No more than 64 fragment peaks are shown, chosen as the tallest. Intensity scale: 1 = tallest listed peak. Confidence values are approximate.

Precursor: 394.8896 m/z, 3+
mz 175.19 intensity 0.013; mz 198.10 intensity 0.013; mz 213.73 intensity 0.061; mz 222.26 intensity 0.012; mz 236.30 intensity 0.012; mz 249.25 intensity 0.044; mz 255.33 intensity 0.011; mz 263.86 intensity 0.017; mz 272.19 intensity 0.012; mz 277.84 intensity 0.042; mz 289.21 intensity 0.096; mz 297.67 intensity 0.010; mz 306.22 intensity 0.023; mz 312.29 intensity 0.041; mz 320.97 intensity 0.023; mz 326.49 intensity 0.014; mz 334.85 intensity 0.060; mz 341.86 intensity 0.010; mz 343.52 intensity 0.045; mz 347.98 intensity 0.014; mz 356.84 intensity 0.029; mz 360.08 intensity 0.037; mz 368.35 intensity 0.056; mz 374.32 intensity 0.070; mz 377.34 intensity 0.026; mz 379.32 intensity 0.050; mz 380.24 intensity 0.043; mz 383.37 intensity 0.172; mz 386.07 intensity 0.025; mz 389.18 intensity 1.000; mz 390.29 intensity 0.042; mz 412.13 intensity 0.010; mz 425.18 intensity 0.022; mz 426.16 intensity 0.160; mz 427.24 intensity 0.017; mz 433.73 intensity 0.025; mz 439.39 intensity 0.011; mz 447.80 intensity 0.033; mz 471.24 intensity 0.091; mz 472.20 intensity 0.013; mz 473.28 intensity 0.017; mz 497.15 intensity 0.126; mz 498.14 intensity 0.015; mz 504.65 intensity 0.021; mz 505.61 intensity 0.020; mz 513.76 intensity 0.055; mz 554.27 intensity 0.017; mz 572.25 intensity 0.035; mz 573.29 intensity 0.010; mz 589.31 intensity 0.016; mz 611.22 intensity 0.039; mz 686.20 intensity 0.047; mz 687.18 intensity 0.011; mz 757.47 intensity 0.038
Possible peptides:
1) (+229.16)-LQTNAHNR | 99%
Mods: a TMT 6/10/11-plex tag on the N-terminus
Calculated monoisotopic mass: 1181.6468 Da
Share of listed intensity explained: 62%
Backbone bonds with an ion: 6 of 7
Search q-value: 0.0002
Species: Mus musculus
Annotated peaks: y4(2+) = 249.25; y2 = 289.21; y5(2+) = 306.22; y6(2+) = 356.84; b5(2+) = 379.32; prec-H2O(3+) = 389.18; y3 = 426.16; y3+i = 427.24; b6(2+) = 447.80; b2 = 471.24; b2+i = 472.20; y4 = 497.15; y4+i = 498.14; b7(2+) = 504.65; b3 = 572.25; b3+i = 573.29; y5 = 611.22; b5 = 757.47

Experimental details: The sample was sourced from Mus musculus. Digestion: trypsin. Method used for fragmentation: CID. The fragment scans are low resolution (about ±0.5 m/z).